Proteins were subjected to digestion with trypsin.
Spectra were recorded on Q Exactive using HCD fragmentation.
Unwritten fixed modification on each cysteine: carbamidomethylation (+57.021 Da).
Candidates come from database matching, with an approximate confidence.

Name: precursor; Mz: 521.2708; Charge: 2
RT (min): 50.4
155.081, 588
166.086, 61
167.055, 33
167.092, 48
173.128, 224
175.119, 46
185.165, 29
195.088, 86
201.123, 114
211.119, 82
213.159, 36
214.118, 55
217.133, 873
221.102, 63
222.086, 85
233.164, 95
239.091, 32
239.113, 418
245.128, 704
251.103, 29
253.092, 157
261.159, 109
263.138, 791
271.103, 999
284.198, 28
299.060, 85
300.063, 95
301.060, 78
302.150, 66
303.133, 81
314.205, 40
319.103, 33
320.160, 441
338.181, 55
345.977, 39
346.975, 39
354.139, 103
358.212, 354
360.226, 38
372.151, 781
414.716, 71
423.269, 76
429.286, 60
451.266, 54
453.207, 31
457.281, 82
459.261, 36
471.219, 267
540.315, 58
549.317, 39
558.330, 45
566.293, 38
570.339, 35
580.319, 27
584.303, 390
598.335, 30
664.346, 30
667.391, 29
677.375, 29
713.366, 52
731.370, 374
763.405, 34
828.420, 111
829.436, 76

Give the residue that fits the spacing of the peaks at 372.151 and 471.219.
The residue mass of valine (V) is 99.068, which matches the gap of 99.068.

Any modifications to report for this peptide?
The answer is no.

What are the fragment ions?
y(2) at 271.103; y(3) at 372.151; y(5) at 584.303; y(6) at 731.370; internal-PFL at 358.212; y(4) at 471.219; y(2)-H2O at 253.092; y(7) at 828.420; y(3)-H2O at 354.139; internal-VPFL at 457.281; y(7)^2 at 414.716; b(3) at 214.118; internal-VTH at 338.181; internal-LVTH at 451.266; y(6)-H2O at 713.366; internal-PFLVT at 558.330; internal-LVT at 314.205; y(5)-H2O at 566.293; internal-FLV at 360.226; y(4)-H2O at 453.207

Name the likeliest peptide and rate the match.
GGVPFLVTHD - high

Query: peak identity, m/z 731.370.
At m/z 731.370 the ion is y(6), which denotes the last 6 residues (FLVTHD), charge 1+.